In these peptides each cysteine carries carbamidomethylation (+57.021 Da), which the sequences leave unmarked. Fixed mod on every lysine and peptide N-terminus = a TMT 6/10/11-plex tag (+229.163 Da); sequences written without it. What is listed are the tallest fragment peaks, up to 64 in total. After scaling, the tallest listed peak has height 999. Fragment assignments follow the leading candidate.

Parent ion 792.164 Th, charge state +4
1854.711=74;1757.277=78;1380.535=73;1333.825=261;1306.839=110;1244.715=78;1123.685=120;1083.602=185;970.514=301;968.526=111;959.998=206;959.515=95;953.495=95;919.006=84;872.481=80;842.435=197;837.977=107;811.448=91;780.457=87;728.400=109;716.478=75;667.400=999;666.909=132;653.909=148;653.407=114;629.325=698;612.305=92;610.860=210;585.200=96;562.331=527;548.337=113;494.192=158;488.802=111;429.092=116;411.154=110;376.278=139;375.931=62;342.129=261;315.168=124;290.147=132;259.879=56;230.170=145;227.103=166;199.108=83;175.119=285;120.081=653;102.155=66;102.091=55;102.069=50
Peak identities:
175.119 → y1+
290.147 → y2+
629.325 → y5+
315.168 → y5++
728.400 → y6+
842.435 → y7+
970.514 → y8+
716.478 → b2+
488.802 → b4++
562.331 → b5++
610.860 → b6++
667.400 → b7++
780.457 → b9++
837.977 → b10++
612.305 → y5-NH3+
959.998 → b12-NH3++
199.108 → internal PE-CO
227.103 → internal PE
342.129 → internal PED
120.081 → immonium F
230.170 → whole tag
Sequence: EKPYFPIPEDCTFIQNVPLEDR
Confidence: 99%
Modifications: only the fixed ones
Intensity explained: 65%
Backbone bonds with an ion: 13 of 21
Protein match: Heterogeneous nuclear ribonucleoprotein U (Hnrnpu, Q6IMY8)
Neutral mass: 3164.627 Da

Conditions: Organism of origin: Rattus norvegicus. Conditions of this sample: strain: INS-1E; material: cell lysate; medium: Krebs-Ringer bicarbonate HEPES buffer; multiplexed conditions: high glucose 16.7 mM and low glucose 2.5 mM at 5, 30 and 60 min. Protease for the digest: trypsin. Measured on LTQ Orbitrap Elite.